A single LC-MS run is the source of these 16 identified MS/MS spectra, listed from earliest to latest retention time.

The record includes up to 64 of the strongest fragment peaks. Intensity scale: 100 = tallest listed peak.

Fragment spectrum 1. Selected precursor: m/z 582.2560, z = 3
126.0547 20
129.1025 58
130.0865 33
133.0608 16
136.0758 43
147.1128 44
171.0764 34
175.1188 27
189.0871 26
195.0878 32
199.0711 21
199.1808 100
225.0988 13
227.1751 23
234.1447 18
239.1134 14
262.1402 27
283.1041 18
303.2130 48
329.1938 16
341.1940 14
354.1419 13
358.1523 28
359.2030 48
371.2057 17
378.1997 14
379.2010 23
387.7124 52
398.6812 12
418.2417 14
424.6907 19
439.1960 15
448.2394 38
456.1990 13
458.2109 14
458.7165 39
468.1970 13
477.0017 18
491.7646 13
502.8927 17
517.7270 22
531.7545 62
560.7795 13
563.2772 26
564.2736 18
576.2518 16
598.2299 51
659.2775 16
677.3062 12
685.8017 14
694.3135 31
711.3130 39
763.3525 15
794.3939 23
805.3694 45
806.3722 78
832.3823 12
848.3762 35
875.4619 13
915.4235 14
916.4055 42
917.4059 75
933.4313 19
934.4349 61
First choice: YGHSVDHTHIC[+45.9877]AGSSK
Confidence: 90%
Next best: none found
Fragment matches:
- 147.11: y_1
- 234.14: y_2
- 378.20: y_4
- 598.23: y_6
- 711.31: y_7
- 848.38: y_8
- 424.69: y_8 2+
- 694.31: y_13 2+
- 358.15: b_3
- 659.28: b_6
- 517.73: b_9 2+
- 129.10: y_1-H2O
- 130.09: y_1-NH3
- 685.80: y_13-NH3 2+
- 576.25: p-H2O 3+
- 354.14: int. DHT
- 439.20: int. HSVD
- 136.08: immonium Y

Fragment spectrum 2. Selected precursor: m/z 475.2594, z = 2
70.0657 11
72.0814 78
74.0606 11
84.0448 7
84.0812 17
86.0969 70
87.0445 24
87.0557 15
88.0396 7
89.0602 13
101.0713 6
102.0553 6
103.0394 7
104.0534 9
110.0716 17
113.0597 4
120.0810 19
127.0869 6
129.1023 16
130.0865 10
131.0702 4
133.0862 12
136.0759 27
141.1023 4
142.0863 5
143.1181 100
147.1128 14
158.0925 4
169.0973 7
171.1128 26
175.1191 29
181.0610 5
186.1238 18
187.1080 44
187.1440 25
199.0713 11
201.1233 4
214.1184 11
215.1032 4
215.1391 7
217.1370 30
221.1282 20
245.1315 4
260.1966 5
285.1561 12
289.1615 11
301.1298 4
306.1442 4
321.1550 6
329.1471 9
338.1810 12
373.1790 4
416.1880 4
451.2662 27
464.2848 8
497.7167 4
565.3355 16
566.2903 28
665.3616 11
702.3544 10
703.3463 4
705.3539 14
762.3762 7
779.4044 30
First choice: AVNVDIYR
Confidence: 99%
Next best: none found
Calculated mass: 948.5029 Da
Mass error: +1.4 ppm
Backbone bonds with an ion: 6 of 7
Fragment matches:
- 175.12: y_1
- 338.18: y_2
- 451.27: y_3
- 566.29: y_4
- 665.36: y_5
- 779.40: y_6
- 171.11: b_2
- 285.16: b_3
- 158.09: y_1-NH3
- 321.16: y_2-NH3
- 762.38: y_6-NH3
- 143.12: a_2
- 186.12: int. VN-CO
- 187.11: int. VD-CO
- 214.12: int. VN
- 215.10: int. VD
- 329.15: int. NVD
- 72.08: immonium V
- 86.10: immonium L/I
- 87.06: immonium N
- 88.04: immonium D
- 136.08: immonium Y

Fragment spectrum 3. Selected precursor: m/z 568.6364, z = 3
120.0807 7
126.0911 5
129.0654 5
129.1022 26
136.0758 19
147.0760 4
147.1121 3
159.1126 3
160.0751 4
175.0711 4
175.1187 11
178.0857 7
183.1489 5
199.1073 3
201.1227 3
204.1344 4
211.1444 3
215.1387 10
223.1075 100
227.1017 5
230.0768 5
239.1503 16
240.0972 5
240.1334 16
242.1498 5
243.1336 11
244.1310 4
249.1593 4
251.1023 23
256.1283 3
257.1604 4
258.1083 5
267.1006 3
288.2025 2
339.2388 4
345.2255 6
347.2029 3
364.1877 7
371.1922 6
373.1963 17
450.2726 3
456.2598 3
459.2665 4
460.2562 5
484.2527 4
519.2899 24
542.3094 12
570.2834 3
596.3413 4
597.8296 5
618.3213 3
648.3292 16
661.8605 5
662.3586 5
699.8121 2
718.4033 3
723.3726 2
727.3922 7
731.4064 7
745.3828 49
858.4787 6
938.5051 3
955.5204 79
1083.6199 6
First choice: SYLEQKPLPEGSSLR
Confidence: 99%
Next best: none found
Calculated mass: 1702.8890 Da
Mass error: -1.0 ppm
Backbone bonds with an ion: 10 of 14
Fragment matches:
- 175.12: y_1
- 288.20: y_2
- 519.29: y_5
- 648.33: y_6
- 745.38: y_7
- 373.20: y_7 2+
- 858.48: y_8
- 955.52: y_9
- 1083.62: y_10
- 542.31: y_10 2+
- 727.39: y_13 2+
- 251.10: b_2
- 364.19: b_3
- 938.51: y_9-NH3
- 597.83: y_11-NH3 2+
- 661.86: y_12-H2O 2+
- 662.36: y_12-NH3 2+
- 718.40: y_13-H2O 2+
- 223.11: a_2
- 147.08: int. SS-CO
- 175.07: int. SS
- 183.15: int. PL-CO
- 199.11: int. PE-CO
- 201.12: int. SL
- 211.14: int. PL
- 215.14: int. LE-CO
- 227.10: int. PE
- 240.10: int. EQ-H2O
- 243.13: int. LE
- 257.16: int. QK
- 258.11: int. EQ
- 339.24: int. KPL
- 371.19: int. LEQ
- 136.08: immonium Y

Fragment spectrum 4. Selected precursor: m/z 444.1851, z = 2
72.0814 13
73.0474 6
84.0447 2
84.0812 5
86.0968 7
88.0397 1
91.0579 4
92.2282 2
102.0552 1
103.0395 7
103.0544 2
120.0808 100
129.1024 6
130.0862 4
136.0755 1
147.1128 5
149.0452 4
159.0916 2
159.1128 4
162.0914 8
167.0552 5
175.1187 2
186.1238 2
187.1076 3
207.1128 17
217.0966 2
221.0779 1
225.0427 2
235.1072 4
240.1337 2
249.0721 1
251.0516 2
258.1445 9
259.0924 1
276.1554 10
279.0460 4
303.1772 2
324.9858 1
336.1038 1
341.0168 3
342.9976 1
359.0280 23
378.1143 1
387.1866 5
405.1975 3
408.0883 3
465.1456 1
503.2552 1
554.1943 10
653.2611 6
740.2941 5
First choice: FSVC[+45.9877]EEK
Confidence: 90%
Next best: none found
Fragment matches:
- 147.11: y_1
- 276.16: y_2
- 405.20: y_3
- 554.19: y_4
- 653.26: y_5
- 740.29: y_6
- 235.11: b_2
- 129.10: y_1-H2O
- 130.09: y_1-NH3
- 258.14: y_2-H2O
- 387.19: y_3-H2O
- 217.10: b_2-H2O
- 207.11: a_2
- 159.11: int. SV-CO
- 187.11: int. SV
- 221.08: int. VC[+45.9877]-CO
- 249.07: int. VC[+45.9877]
- 251.05: int. C[+45.9877]E-CO
- 259.09: int. EE
- 279.05: int. C[+45.9877]E
- 336.10: int. SVC[+45.9877]
- 378.11: int. VC[+45.9877]E
- 408.09: int. C[+45.9877]EE
- 465.15: int. SVC[+45.9877]E
- 72.08: immonium V
- 84.04: immonium E-H2O
- 84.08: immonium K-NH3
- 102.06: immonium E
- 120.08: immonium F

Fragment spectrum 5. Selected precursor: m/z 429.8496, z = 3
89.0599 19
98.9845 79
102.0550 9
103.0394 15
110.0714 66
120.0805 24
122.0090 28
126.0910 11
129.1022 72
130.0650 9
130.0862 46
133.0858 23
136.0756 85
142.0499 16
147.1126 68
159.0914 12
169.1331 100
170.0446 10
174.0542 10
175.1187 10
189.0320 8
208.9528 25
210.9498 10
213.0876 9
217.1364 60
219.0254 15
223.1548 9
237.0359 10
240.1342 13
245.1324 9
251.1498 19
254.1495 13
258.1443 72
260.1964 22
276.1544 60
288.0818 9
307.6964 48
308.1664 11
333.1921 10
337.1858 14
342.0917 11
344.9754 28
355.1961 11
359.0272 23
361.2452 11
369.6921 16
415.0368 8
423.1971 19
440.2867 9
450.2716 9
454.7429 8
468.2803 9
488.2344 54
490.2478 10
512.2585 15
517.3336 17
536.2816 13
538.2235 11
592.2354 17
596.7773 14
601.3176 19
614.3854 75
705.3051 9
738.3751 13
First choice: C[+45.9877]DDGLHLPDEK
Confidence: 90%
Next best: none found
Fragment matches:
- 147.11: y_1
- 276.15: y_2
- 488.23: y_4
- 601.32: y_5
- 738.38: y_6
- 369.69: y_6 2+
- 454.74: y_8 2+
- 512.26: y_9 2+
- 129.10: y_1-H2O
- 130.09: y_1-NH3
- 258.14: y_2-H2O
- 122.01: a_1
- 237.04: a_2
- 288.08: int. DDG
- 423.20: int. DGLH
- 102.06: immonium E
- 110.07: immonium H

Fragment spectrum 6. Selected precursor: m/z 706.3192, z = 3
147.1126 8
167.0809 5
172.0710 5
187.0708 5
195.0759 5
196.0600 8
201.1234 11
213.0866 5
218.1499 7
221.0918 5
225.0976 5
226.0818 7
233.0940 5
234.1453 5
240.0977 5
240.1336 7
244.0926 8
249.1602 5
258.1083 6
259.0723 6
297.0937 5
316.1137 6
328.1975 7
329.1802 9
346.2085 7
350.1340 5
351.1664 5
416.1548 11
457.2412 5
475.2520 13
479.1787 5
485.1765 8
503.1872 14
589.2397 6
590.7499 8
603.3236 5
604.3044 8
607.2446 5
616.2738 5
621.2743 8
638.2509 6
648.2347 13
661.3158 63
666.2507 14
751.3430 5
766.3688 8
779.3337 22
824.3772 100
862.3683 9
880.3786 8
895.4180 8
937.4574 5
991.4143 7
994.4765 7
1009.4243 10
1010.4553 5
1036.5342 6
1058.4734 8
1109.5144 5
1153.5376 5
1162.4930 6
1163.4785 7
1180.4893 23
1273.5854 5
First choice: YDHSYLTENGIYGEEQAK
Confidence: 99%
Next best: none found
Calculated mass: 2115.9385 Da
Mass error: -1.3 ppm
Backbone bonds with an ion: 14 of 17
Fragment matches:
- 147.11: y_1
- 218.15: y_2
- 346.21: y_3
- 475.25: y_4
- 661.32: y_6
- 824.38: y_7
- 937.46: y_8
- 994.48: y_9
- 416.15: b_3
- 503.19: b_4
- 666.25: b_5
- 779.33: b_6
- 880.38: b_7
- 1009.42: b_8
- 1180.49: b_10
- 590.75: b_10 2+
- 201.12: y_2-NH3
- 328.20: y_3-H2O
- 329.18: y_3-NH3
- 457.24: y_4-H2O
- 485.18: b_4-H2O
- 648.23: b_5-H2O
- 862.37: b_7-H2O
- 991.41: b_8-H2O
- 751.34: a_6
- 172.07: int. NG
- 187.07: int. GE
- 221.09: int. YG
- 225.10: int. HS
- 226.08: int. EN-H2O
- 240.10: int. EQ-H2O
- 244.09: int. EN
- 258.11: int. EQ
- 316.11: int. GEE
- 350.13: int. YGE
- 479.18: int. YGEE

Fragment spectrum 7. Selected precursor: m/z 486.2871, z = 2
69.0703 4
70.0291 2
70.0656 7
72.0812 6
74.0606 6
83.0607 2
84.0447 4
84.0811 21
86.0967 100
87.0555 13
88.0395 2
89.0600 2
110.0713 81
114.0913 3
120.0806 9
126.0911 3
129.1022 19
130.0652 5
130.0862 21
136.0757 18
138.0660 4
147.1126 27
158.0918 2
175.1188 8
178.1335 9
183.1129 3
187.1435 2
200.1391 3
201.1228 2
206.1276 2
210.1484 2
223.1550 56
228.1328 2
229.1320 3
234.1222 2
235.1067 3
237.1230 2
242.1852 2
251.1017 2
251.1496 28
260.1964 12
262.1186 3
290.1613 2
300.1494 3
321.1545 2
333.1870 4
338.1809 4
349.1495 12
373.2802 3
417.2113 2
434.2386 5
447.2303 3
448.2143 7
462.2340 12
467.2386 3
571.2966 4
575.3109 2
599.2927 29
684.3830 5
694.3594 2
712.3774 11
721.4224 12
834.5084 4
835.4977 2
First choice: HISFNILK
Confidence: 99%
Next best: none found
Calculated mass: 970.5600 Da
Mass error: -0.4 ppm
Backbone bonds with an ion: 6 of 7
Fragment matches:
- 147.11: y_1
- 260.20: y_2
- 373.28: y_3
- 721.42: y_6
- 834.51: y_7
- 251.15: b_2
- 338.18: b_3
- 599.29: b_5
- 300.15: b_5 2+
- 712.38: b_6
- 129.10: y_1-H2O
- 130.09: y_1-NH3
- 242.19: y_2-H2O
- 467.24: b_4-H2O
- 234.12: b_4-H2O 2+
- 694.36: b_6-H2O
- 223.16: a_2
- 571.30: a_5
- 684.38: a_6
- 183.11: int. IS-H2O
- 200.14: int. NI-CO
- 201.12: int. IS
- 228.13: int. NI
- 235.11: int. SF
- 262.12: int. FN
- 349.15: int. SFN
- 462.23: int. ISFN
- 84.08: immonium K-NH3
- 86.10: immonium L/I
- 87.06: immonium N
- 110.07: immonium H
- 120.08: immonium F

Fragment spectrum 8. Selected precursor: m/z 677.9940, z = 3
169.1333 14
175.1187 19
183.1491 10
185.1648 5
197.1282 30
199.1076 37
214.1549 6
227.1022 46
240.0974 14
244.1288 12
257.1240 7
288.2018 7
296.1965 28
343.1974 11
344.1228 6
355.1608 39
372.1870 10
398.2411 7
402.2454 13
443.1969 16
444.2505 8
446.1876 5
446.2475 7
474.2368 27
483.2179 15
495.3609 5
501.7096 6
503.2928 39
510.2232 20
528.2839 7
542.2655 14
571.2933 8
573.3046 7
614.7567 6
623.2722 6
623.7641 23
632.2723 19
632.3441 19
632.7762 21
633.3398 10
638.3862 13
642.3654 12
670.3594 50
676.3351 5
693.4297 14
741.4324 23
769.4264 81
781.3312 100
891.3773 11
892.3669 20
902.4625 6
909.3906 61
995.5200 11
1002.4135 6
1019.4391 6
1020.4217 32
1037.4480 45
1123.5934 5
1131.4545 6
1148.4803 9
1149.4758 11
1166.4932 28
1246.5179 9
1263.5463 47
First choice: KVDMPVVPEQQC[+45.9877]ETNLR
Confidence: 90%
Next best: none found
Fragment matches:
- 175.12: y_1
- 288.20: y_2
- 402.25: y_3
- 503.29: y_4
- 781.33: y_6
- 909.39: y_7
- 1037.45: y_8
- 1166.49: y_9
- 1263.55: y_10
- 632.27: y_10 2+
- 343.20: b_3
- 474.24: b_4
- 571.29: b_5
- 670.36: b_6
- 769.43: b_7
- 995.52: b_9
- 891.38: y_7-H2O
- 892.37: y_7-NH3
- 1019.44: y_8-H2O
- 1020.42: y_8-NH3
- 510.22: y_8-H2O 2+
- 1148.48: y_9-H2O
- 1149.48: y_9-NH3
- 1246.52: y_10-NH3
- 623.27: y_10-H2O 2+
- 623.76: y_10-NH3 2+
- 642.37: a_6
- 741.43: a_7
- 169.13: int. PV-CO
- 197.13: int. PV
- 199.11: int. PE-CO
- 227.10: int. PE
- 257.12: int. QQ
- 296.20: int. PVV
- 355.16: int. PEQ
- 443.20: int. VDMP
- 483.22: int. PEQQ
- 632.78: y_10 2+ isotope

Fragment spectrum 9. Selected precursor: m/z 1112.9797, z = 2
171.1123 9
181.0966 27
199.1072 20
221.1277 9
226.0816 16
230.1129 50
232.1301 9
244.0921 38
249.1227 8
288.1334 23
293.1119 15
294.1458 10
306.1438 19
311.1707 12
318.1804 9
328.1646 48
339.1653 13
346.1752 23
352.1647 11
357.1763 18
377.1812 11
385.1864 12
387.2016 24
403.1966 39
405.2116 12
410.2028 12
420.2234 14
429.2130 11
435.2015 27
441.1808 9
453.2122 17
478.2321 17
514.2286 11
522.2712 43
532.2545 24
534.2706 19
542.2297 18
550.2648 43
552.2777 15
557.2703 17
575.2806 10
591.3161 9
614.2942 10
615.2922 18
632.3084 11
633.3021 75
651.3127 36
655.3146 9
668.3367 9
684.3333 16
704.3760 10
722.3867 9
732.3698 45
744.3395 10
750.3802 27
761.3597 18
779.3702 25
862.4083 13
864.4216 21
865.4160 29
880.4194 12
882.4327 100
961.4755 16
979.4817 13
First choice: ENIYEYNQESNWLTM[Oxidation]M[Oxidation]K
Confidence: 90%
Next best: none found
Calculated mass: 2223.9453 Da
Mass error: -0.2 ppm
Backbone bonds with an ion: 6 of 16
Fragment matches:
- 294.15: y_2
- 441.18: y_3
- 542.23: y_4
- 655.31: y_5
- 244.09: b_2
- 357.18: b_3
- 377.18: y_3-CH4SO
- 478.23: y_4-CH4SO
- 591.32: y_5-CH4SO
- 226.08: b_2-H2O
- 339.17: b_3-H2O

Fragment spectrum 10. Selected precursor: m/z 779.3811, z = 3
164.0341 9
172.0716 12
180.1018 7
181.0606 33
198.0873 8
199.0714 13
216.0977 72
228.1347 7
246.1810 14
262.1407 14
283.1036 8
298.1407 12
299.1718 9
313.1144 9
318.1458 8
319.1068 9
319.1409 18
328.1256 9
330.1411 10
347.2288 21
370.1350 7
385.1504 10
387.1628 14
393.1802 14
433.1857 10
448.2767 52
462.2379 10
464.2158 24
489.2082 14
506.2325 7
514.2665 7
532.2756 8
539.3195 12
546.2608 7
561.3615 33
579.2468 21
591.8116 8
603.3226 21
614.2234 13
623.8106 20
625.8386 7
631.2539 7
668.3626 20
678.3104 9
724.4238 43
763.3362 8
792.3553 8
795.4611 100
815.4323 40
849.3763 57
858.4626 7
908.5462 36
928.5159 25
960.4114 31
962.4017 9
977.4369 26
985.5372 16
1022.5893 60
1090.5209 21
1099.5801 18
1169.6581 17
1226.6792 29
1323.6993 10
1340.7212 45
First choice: KPEAIEFIGNM[Oxidation]LQGNVDAMDK
Confidence: 99%
Next best: none found
Calculated mass: 2335.1188 Da
Mass error: +1.1 ppm
Backbone bonds with an ion: 15 of 20
Fragment matches:
- 262.14: y_2
- 393.18: y_3
- 464.22: y_4
- 579.25: y_5
- 678.31: y_6
- 792.36: y_7
- 849.38: y_8
- 977.44: y_9
- 1090.52: y_10
- 539.32: b_5
- 668.36: b_6
- 815.43: b_7
- 928.52: b_8
- 985.54: b_9
- 1099.58: b_10
- 623.81: b_11 2+
- 960.41: y_9-NH3
- 298.14: int. PEA
- 299.17: int. LQG
- 319.11: int. GNM[Oxidation]
Likely interfering peptide: SQNGFNIAYITTVK [z=2] - b_2 216.10, y_2 246.18, b_3 330.14, y_3 347.23, b_4 387.16, y_4 448.28, y_5 561.36, y_6 724.42, y_7 795.46, y_8 908.55, y_9 1022.59, y_10 1169.66, y_11 1226.68, y_12 1340.72

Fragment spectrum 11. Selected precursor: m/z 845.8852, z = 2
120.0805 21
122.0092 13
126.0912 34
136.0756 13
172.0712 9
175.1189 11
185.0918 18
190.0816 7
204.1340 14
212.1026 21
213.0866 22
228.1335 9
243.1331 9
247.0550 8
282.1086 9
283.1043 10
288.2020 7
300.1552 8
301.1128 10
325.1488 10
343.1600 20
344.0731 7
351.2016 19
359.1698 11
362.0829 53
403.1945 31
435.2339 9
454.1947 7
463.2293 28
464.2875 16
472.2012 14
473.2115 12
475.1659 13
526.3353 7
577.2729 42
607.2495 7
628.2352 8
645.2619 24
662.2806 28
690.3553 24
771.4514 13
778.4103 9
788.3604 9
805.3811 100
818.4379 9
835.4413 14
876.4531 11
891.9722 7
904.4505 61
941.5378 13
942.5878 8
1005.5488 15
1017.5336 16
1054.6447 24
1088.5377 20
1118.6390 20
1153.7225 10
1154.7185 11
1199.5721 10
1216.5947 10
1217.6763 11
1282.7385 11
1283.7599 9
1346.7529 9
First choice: DPC[+45.9877]LQFYNAELFGK
Confidence: 90%
Next best: none found
Fragment matches:
- 204.13: y_2
- 351.20: y_3
- 464.29: y_4
- 778.41: y_7
- 1088.54: y_9
- 1216.59: y_10
- 788.36: y_13 2+
- 213.09: b_2
- 362.08: b_3
- 475.17: b_4
- 1199.57: y_10-NH3
- 344.07: b_3-H2O
- 185.09: a_2
- 120.08: immonium F
- 136.08: immonium Y

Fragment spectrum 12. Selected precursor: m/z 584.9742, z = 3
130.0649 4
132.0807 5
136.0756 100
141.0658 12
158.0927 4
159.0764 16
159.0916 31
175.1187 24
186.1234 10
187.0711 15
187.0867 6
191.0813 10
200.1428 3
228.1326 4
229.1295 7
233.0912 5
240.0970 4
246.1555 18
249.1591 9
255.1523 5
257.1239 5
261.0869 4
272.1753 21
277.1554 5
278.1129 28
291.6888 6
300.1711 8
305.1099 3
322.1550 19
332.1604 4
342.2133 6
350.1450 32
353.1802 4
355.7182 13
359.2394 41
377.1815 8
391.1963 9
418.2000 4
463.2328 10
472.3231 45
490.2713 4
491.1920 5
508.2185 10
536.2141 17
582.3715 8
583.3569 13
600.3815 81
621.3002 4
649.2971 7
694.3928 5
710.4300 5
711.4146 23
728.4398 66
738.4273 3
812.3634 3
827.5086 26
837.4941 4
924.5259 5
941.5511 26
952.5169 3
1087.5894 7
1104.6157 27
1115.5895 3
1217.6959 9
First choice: GEYWIYNVQQILAR
Confidence: 99%
Next best: none found
Calculated mass: 1751.8995 Da
Mass error: +0.7 ppm
Backbone bonds with an ion: 11 of 13
Fragment matches:
- 175.12: y_1
- 246.16: y_2
- 359.24: y_3
- 472.32: y_4
- 600.38: y_5
- 728.44: y_6
- 827.51: y_7
- 941.55: y_8
- 1104.62: y_9
- 1217.70: y_10
- 187.07: b_2
- 536.21: b_4
- 649.30: b_5
- 812.36: b_6
- 158.09: y_1-NH3
- 229.13: y_2-NH3
- 342.21: y_3-NH3
- 583.36: y_5-NH3
- 711.41: y_6-NH3
- 924.53: y_8-NH3
- 1087.59: y_9-NH3
- 159.08: a_2
- 508.22: a_4
- 621.30: a_5
- 228.13: int. VQ
- 249.16: int. IY-CO
- 257.12: int. QQ
- 272.18: int. WI-CO
- 277.16: int. IY
- 278.11: int. YN
- 300.17: int. WI
- 377.18: int. YNV
- 391.20: int. IYN
- 463.23: int. YWI
- 136.08: immonium Y
- 159.09: immonium W

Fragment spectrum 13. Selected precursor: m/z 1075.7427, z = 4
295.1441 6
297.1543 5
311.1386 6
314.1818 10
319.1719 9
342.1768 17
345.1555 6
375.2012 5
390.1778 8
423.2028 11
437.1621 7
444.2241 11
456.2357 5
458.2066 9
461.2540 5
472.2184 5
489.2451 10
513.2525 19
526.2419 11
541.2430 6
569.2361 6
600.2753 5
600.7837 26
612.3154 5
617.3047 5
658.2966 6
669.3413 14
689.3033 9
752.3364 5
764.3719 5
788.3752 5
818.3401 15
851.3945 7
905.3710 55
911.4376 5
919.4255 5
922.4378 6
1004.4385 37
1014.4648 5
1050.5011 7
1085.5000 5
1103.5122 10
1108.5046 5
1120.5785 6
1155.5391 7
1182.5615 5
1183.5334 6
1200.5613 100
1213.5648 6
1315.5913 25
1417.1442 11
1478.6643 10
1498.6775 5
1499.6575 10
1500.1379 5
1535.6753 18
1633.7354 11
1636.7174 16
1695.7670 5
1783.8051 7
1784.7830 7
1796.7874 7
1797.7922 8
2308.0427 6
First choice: GGQVFQFFYMVYPYHQPEVAQFTGYDPVVSC[+45.9877]GVGHGSR
Confidence: 90%
Next best: none found
Fragment matches:
- 319.17: y_3
- 456.24: y_4
- 513.25: y_5
- 612.32: y_6
- 669.34: y_7
- 818.34: y_8
- 905.37: y_9
- 1004.44: y_10
- 1103.51: y_11
- 1200.56: y_12
- 600.78: y_12 2+
- 1315.59: y_13
- 658.30: y_13 2+
- 1535.68: y_15
- 1636.72: y_16
- 2308.04: y_22
- 1417.14: y_26 2+
- 1498.68: y_27 2+
- 342.18: b_4
- 489.25: b_5
- 617.30: b_6
- 764.37: b_7
- 911.44: b_8
- 1085.50: y_11-H2O
- 1183.53: y_12-NH3
- 472.22: b_5-NH3
- 600.28: b_6-NH3
- 314.18: a_4
- 461.25: a_5
- 295.14: int. FF
- 311.14: int. FY
- 375.20: int. QVF
- 423.20: int. FQF
- 458.21: int. FFY
- 526.24: int. PYHQ
- 752.34: int. PYHQPE

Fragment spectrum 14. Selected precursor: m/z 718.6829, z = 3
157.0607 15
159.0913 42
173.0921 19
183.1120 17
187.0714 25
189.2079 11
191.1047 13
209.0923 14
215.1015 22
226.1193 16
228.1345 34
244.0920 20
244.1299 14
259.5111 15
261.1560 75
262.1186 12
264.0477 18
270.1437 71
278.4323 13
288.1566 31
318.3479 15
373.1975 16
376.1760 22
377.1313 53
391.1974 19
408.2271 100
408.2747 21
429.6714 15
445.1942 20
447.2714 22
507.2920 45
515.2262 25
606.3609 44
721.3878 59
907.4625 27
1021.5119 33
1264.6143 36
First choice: SSILNC[+45.9877]LLNENWDVVFNK
Confidence: 90%
Next best: none found
Fragment matches:
- 261.16: y_2
- 408.23: y_3
- 507.29: y_4
- 606.36: y_5
- 721.39: y_6
- 907.46: y_7
- 1021.51: y_8
- 1264.61: y_10
- 288.16: b_3
- 244.13: y_2-NH3
- 391.20: y_3-NH3
- 157.06: b_2-H2O
- 270.14: b_3-H2O
- 215.10: int. DV
- 228.13: int. LN
- 244.09: int. NE
- 262.12: int. FN
- 264.05: int. NC[+45.9877]
- 377.13: int. LNC[+45.9877]
- 515.23: int. NWDV
- 159.09: immonium W

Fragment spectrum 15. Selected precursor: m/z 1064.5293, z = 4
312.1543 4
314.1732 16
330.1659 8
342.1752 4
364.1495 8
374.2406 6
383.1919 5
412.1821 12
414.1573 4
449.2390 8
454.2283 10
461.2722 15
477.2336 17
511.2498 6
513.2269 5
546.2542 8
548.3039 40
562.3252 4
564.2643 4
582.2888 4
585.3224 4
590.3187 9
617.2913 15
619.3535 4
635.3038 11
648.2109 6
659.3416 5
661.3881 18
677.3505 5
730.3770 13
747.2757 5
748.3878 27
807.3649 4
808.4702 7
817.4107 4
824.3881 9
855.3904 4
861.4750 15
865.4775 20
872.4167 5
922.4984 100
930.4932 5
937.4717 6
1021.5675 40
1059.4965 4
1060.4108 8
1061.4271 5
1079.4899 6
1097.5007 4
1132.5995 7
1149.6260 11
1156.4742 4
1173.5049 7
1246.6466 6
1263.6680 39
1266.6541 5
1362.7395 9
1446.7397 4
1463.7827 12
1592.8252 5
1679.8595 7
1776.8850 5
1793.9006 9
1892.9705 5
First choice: IEAYLSAISC[+45.9877]PNAEVANQISEIVNSETVNQVGGFISSNLK
Confidence: 90%
Next best: none found
Fragment matches:
- 374.24: y_3
- 461.27: y_4
- 548.30: y_5
- 661.39: y_6
- 865.48: y_8
- 922.50: y_9
- 1021.57: y_10
- 1149.63: y_11
- 1263.67: y_12
- 1362.74: y_13
- 1463.78: y_14
- 1592.83: y_15
- 1679.86: y_16
- 1793.90: y_17
- 1892.97: y_18
- 314.17: b_3
- 477.23: b_4
- 590.32: b_5
- 677.35: b_6
- 748.39: b_7
- 861.48: b_8
- 1097.50: b_10
- 1132.60: y_11-NH3
- 1246.65: y_12-NH3
- 1776.89: y_17-NH3
- 659.34: b_6-H2O
- 730.38: b_7-H2O
- 930.49: b_9-H2O
- 1079.49: b_10-H2O
- 449.24: a_4
- 562.33: a_5
- 312.15: int. ISE-H2O
- 330.17: int. ISE
- 342.18: int. VNQ
- 364.15: int. EAY
- 412.18: int. PNAE
- 511.25: int. PNAEV
- 582.29: int. PNAEVA

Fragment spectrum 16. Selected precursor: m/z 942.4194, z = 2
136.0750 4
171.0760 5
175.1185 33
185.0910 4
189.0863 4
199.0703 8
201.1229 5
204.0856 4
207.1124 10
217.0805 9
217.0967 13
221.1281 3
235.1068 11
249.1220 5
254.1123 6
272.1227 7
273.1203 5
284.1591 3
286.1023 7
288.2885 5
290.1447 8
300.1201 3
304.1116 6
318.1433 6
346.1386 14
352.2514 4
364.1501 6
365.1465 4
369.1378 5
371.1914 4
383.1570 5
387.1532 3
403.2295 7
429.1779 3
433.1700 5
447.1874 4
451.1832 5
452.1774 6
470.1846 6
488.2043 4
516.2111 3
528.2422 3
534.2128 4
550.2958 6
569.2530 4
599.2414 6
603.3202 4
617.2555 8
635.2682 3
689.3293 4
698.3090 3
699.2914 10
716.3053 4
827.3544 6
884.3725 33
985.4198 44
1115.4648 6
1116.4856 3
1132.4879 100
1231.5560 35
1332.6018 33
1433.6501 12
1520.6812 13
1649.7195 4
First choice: FSESTTVFTGQC[+45.9877]FIDR
Confidence: 90%
Next best: none found
Fragment matches:
- 175.12: y_1
- 290.14: y_2
- 403.23: y_3
- 550.30: y_4
- 699.29: y_5
- 827.35: y_6
- 884.37: y_7
- 985.42: y_8
- 1132.49: y_9
- 1231.56: y_10
- 1332.60: y_11
- 1433.65: y_12
- 1520.68: y_13
- 1649.72: y_14
- 235.11: b_2
- 364.15: b_3
- 451.18: b_4
- 273.12: y_2-NH3
- 1115.46: y_9-NH3
- 217.10: b_2-H2O
- 346.14: b_3-H2O
- 433.17: b_4-H2O
- 534.21: b_5-H2O
- 635.27: b_6-H2O
- 207.11: a_2
- 171.08: int. ST-H2O
- 189.09: int. ST
- 199.07: int. SE-H2O
- 201.12: int. TV
- 217.08: int. SE
- 221.13: int. FT-CO
- 249.12: int. FT
- 286.10: int. SES-H2O
- 304.11: int. SES

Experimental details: Sample organism: Drosophila melanogaster. The sample: material: larval hemolymph; genotype: fat body Mgat2-V5-TurboID (Golgi-targeted); treatment: wing disc ablation. The digestion used trypsin. Setup: Q Exactive, HCD.